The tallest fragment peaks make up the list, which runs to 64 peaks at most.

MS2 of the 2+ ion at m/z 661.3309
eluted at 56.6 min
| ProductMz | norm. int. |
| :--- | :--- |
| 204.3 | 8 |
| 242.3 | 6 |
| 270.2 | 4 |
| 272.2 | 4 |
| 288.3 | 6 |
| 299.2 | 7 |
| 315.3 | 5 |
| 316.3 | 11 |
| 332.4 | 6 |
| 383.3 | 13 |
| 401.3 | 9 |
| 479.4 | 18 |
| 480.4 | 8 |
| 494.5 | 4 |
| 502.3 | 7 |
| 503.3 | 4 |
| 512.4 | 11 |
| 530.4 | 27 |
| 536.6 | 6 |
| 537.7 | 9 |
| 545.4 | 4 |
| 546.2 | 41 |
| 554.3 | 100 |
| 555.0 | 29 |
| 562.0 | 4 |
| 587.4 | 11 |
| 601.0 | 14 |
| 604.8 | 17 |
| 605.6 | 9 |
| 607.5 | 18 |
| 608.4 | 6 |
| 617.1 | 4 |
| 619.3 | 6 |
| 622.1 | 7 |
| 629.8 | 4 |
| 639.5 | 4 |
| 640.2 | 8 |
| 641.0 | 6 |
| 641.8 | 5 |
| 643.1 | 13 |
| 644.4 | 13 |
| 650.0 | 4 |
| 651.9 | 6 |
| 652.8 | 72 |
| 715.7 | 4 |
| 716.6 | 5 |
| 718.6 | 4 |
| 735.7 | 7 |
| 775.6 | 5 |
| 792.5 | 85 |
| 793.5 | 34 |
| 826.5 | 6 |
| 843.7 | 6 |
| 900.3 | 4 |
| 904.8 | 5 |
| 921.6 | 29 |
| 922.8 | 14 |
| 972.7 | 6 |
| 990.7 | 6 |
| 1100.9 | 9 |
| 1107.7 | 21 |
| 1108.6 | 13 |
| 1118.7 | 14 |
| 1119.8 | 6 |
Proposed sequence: LTWEGQQFQGK
Confidence: secure, 99%
Mods: none
Elemental formula: C60H88N16O18
Precursor error: +0.8 ppm
Intensity explained: 61%
Backbone bonds with an ion: 8 of 10
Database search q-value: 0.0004
Measured neutral mass: 1320.647 Da
Specificity: one end was not made by the enzyme
Interpreted peaks:
204.3	y2
332.4	y3
479.4	y4
607.5	y5
792.5	y7
921.6	y8
1107.7	y9
554.3	y9²⁺
401.3	b3
530.4	b4
587.4	b5
990.7	b8
1118.7	b9
315.3	y3-NH3
383.3	b3-H2O
512.4	b4-H2O
826.5	b7-NH3
502.3	a4
652.8	p-H2O²⁺
608.4	y5 isotope
793.5	y7 isotope
1108.6	y9 isotope
1119.8	b9 isotope

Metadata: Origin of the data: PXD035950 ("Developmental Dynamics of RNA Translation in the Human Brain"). The sample material stems from Homo sapiens. Experimental condition: material: neurons. Protease: trypsin. Note that the data were acquired on LTQ Orbitrap Velos with CID fragmentation. MS2 resolution: low (0.5 m/z tolerance).